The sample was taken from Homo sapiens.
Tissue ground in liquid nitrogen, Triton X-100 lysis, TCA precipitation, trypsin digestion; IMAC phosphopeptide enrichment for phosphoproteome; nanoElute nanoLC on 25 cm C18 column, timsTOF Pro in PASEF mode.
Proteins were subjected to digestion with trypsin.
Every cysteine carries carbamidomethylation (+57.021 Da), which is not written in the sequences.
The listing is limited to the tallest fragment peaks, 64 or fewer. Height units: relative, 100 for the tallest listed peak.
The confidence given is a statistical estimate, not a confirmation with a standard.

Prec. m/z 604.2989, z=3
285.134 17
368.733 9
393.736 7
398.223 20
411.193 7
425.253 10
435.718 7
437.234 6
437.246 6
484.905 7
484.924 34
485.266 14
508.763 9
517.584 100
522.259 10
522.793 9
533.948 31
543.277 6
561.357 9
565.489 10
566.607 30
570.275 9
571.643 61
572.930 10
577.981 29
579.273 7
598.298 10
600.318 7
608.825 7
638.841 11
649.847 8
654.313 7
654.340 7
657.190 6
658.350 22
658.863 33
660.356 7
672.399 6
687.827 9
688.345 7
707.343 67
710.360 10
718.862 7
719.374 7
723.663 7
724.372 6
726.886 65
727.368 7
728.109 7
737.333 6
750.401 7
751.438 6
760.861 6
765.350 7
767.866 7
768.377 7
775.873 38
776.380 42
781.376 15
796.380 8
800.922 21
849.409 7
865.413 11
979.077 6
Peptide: LFHVRPVT[Phospho]QTDVYR, good, 90%; else LFHVRPVTQT[Phospho]DVYR, speculative, 5%
Too few site-determining ions to place the modification firmly.
Formula: C79H124N23O24P
Calculated monoisotopic mass: 1809.8927 Da
Share of listed intensity explained: 52%
Source protein: Rho-associated protein kinase 2 (ROCK2, O75116)
Species: Homo sapiens
Fragment assignments for the first candidate: b3 at 398.22 | b7^2 at 425.25 | y3 at 437.25 | y12^3 at 517.58 | y13^3 at 566.61 | parent-98^3 at 571.64 | parent-18^3 at 598.30 | y10-98^2 at 608.83 | b11-98^2 at 638.84 | y11-98^2 at 658.35 | b11^2 at 687.83 | y11^2 at 707.34 | y12-98^2 at 726.89 | y12^2 at 775.87 | y12^2 iso1 at 776.38 | y6 at 781.38 | y13^2 at 849.41